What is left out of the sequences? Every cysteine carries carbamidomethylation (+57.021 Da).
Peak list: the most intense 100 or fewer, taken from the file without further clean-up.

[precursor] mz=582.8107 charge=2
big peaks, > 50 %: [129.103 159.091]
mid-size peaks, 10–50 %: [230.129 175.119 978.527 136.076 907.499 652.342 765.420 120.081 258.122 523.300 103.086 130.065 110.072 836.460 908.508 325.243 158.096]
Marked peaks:
523.300	y4
652.342	y5
765.420	y6
836.460	y7
907.499	y8
978.527	y9
258.122	b2
129.103	y1-H2O
230.129	a2
136.076	Y immonium
159.091	W immonium
908.508	y8+i
Call: WAAALEGYRK [high]
Molecular formula: C54H81N15O14; Monoisotopic mass: 1163.6087 Da; Mass error: -1.6 ppm; Cleavages seen: 6 of 9; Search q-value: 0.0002; Protein's organism: Homo sapiens; Measured neutral mass: 1163.607 Da

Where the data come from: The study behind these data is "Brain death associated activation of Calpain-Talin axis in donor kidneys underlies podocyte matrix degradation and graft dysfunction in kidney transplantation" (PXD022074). Derived from Homo sapiens. Sample conditions: run type: fraction series; material: kidney cortex biopsy, pooled; fraction: gel slice 13. Digestion was done with trypsin. Measurements were performed with Q Exactive HF as the instrument.